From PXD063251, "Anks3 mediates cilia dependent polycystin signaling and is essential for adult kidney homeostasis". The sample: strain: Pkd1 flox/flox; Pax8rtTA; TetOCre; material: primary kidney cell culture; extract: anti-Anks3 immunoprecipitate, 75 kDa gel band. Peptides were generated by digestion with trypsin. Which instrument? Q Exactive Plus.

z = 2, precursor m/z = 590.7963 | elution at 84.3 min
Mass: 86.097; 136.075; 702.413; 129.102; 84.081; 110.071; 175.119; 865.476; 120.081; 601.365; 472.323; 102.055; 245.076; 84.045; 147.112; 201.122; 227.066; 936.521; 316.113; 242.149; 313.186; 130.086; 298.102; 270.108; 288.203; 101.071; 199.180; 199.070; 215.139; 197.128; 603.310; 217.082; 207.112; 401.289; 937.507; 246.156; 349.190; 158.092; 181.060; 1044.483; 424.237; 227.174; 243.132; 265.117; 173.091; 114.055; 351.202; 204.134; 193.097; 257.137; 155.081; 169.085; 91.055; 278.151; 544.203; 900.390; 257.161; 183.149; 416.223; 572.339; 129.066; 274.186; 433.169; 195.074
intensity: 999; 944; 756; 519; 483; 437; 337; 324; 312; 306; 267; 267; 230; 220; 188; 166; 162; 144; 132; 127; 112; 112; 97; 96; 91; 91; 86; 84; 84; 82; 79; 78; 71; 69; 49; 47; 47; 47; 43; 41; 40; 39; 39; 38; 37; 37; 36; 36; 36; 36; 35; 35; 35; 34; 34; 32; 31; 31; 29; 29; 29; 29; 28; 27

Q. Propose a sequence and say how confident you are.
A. EDAYTEALLR
Estimated confidence: near certain
Next best: none

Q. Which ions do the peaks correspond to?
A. 86.10 is imm L/I, 136.08 is imm Y, 702.41 is y6, 175.12 is y1, 865.48 is y7, 601.37 is y5, 472.32 is y4, 102.06 is a1, 245.08 is b2, 84.05 is imm E-H2O, 227.07 is b2-H2O, 936.52 is y8, 316.11 is b3, 298.10 is b3-H2O, 288.20 is y2, 199.18 is int. LL-CO, 217.08 is a2, 401.29 is y3, 158.09 is y1-NH3, 424.24 is y7-H2O^2, 227.17 is int. LL, 265.12 is int. YT

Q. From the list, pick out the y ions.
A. y1, y2, y3, y4, y5, y6, y7 and y8.

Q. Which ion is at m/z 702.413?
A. Ion y6 is the peak at m/z 702.413: the last 6 residues (TEALLR), charge 1+.

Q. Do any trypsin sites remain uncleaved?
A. There are none.